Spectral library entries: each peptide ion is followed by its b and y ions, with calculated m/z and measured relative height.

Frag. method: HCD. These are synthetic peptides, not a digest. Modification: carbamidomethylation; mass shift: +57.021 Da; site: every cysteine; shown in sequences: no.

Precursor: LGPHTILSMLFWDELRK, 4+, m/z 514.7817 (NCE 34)
147.113;90 = y1+
171.113;110 = b2+
303.214;60 = y2+
405.224;70 = b4+
416.298;150 = y3+
423.727;280 = y6++
497.261;520 = y7++
506.272;160 = b5+
545.341;280 = y4+
553.803;250 = y8++
619.356;340 = b6+
660.367;730 = y5+
662.840;300 = y10++
719.382;140 = y11++
775.924;80 = y12++
819.472;170 = b8+
846.447;1000 = y6+
950.513;130 = b9+
993.515;670 = y7+
1106.599;140 = y8+

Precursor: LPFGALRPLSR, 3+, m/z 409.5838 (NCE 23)
211.144;73 = b2+
406.759;18 = y7++
435.269;255 = y8++
508.804;818 = y9++
557.330;1000 = y10++

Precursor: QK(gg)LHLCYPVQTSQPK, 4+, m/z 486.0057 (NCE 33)
147.113;190 = y1+
244.166;1000 = y2+
298.825;30 = b6+++
367.719;80 = b5++
371.204;40 = b2+
372.224;70 = y3+
394.219;40 = y7++
447.734;490 = b6++
459.256;290 = y4+
524.277;80 = y9++
529.266;800 = b7++
560.304;970 = y5+
577.792;210 = b8++
627.327;120 = b9++
688.362;700 = y6+
787.431;40 = y7+
894.461;90 = b6+
1057.525;150 = b7+

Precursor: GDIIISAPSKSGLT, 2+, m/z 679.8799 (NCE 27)
120.066;100 = y1+
233.150;40 = y2+
286.140;1000 = b3+
345.195;10 = y7++
380.714;10 = y8++
399.224;870 = b4+
480.772;10 = y10++
505.298;60 = y5+
512.308;190 = b5+
563.809;20 = b12++
592.330;30 = y6+
599.340;60 = b6+
670.377;60 = b7+
689.383;980 = y7+
760.420;270 = y8+
847.452;700 = y9+
960.536;390 = y10+
1069.589;10 = b11+
1073.620;60 = y11+
1126.610;140 = b12+
1239.694;40 = b13+

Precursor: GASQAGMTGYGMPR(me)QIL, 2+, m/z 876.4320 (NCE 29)
129.066;60 = b2+
216.098;290 = b3+
344.156;80 = b4+
415.194;90 = b5+
603.255;50 = b7+
640.414;800 = y5+
771.455;100 = y6+
828.476;550 = y7+
991.539;270 = y8+
1048.561;840 = y9+
1149.609;950 = y10+
1280.649;210 = y11+
1337.670;1000 = y12+
1408.708;380 = y13+

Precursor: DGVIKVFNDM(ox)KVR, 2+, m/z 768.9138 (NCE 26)
173.056;20 = b2+
175.119;150 = y1+
272.124;1000 = b3+
274.187;50 = y2+
385.208;350 = b4+
402.282;30 = y3+
463.232;10 = y7++
512.766;30 = y8++
513.303;80 = b5+
549.318;220 = y4+
576.813;560 = y9++
612.372;480 = b6+
633.355;690 = y10++
664.345;80 = y5+
682.890;70 = y11++
711.400;880 = y12++
759.440;110 = b7+
778.388;240 = y6+
873.483;20 = b8+
925.456;760 = y7+
988.510;140 = b9+
1024.524;680 = y8+
1152.619;370 = y9+
1265.703;70 = y10+
1362.709;30 = b12+

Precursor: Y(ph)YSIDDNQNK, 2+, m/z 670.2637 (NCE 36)
147.113;120 = y1+
261.156;360 = y2+
389.214;130 = y3+
407.100;520 = b2+
494.132;460 = b3+
503.257;470 = y4+
618.284;390 = y5+
733.311;930 = y6+
846.395;340 = y7+
933.427;1000 = y8+
1096.491;50 = y9+

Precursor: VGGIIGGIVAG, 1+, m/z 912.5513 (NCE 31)
214.119;110 = b3+
246.145;80 = y3+
327.203;1000 = b4+
440.287;430 = b5+
473.272;30 = y6+
497.308;210 = b6+
554.330;810 = b7+
586.356;70 = y7+
667.414;530 = b8+
766.482;150 = b9+
837.519;60 = b10+

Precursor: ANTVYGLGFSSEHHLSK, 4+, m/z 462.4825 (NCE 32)
147.113;350 = y1+
186.087;200 = b2+
234.145;350 = y2+
287.135;170 = b3+
311.177;60 = y5++
347.229;140 = y3+
357.845;50 = y9+++
375.698;40 = y6++
386.203;100 = b4+
419.214;230 = y7++
462.730;1000 = y8++
484.288;230 = y4+
536.265;170 = y9++
564.775;870 = y10++
606.288;90 = b6+
621.347;280 = y5+
649.828;160 = y12++
731.360;120 = y13++
750.389;140 = y6+
837.421;180 = y7+
924.453;370 = y8+
1071.522;20 = y9+
1128.543;60 = y10+

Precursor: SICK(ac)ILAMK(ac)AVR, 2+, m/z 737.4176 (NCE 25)
175.119;140 = y1+
274.187;40 = y2+
345.224;180 = y3+
361.154;90 = b3+
515.330;180 = y4+
531.260;220 = b4+
637.360;1000 = y10++
644.344;190 = b5+
646.370;240 = y5+
717.408;610 = y6+
828.465;60 = b7+
830.492;910 = y7+
943.576;450 = y8+
1113.681;310 = y9+
1273.712;140 = y10+

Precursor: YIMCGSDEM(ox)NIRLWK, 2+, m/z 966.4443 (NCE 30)
147.113;160 = y1+
277.155;690 = b2+
333.192;180 = y2+
408.195;70 = b3+
446.276;60 = y3+
602.377;240 = y4+
682.835;50 = y11++
743.810;50 = b12++
762.850;400 = y12++
800.352;40 = b13++
827.306;50 = b7+
828.371;1000 = y13++
829.504;80 = y6+
884.913;170 = y14++
1105.582;250 = y8+
1220.609;80 = y9+
1307.641;70 = y10+
1364.663;330 = y11+
1524.693;160 = y12+

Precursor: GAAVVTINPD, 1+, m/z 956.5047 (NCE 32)
129.066;40 = b2+
200.103;410 = b3+
231.098;680 = y2+
299.171;1000 = b4+
345.140;230 = y3+
398.240;240 = b5+
499.287;260 = b6+
612.372;50 = b7+
726.414;20 = b8+